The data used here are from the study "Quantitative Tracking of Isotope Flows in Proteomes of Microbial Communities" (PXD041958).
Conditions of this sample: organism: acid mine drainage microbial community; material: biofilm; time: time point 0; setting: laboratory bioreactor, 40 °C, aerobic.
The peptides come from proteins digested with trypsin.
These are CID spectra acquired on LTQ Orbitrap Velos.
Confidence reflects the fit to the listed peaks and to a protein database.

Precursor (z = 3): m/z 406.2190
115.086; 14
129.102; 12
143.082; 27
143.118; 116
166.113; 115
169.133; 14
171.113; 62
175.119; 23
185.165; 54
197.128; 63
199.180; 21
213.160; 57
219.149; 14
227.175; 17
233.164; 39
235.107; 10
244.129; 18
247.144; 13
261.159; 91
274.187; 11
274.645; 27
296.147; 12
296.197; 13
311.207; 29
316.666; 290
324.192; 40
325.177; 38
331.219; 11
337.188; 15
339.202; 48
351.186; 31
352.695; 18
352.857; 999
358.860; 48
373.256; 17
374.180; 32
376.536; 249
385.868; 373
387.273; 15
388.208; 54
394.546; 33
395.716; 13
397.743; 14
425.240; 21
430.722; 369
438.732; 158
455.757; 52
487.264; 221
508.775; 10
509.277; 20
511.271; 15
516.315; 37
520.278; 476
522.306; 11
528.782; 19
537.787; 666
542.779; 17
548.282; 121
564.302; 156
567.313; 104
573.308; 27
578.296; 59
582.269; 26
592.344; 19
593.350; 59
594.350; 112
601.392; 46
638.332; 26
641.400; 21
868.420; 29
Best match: AATILDWDRR
Est. probability: 99%
Also possible: none close
Modifications: none
Molecular formula: C53H85N17O16
Calculated monoisotopic mass: 1215.6360 Da
Explained intensity: 37%
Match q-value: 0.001
Measured neutral mass: 1215.635 Da
Order taken from the database: W7-D8
Fragment annotation: 115.086: a2, 143.082: b2, 166.113: y2^2, 175.119: y1, 244.129: b3, 316.666: y4^2, 325.177: y7^3, 331.219: y2, 339.202: b4-H2O, 358.860: y8^3, 374.180: y5^2, 430.722: y6^2, 487.264: y7^2, 528.782: y8-H2O^2, 537.787: y8^2, 564.302: y9-H2O^2, 567.313: b6-H2O, 573.308: y9^2, 868.420: b8-H2O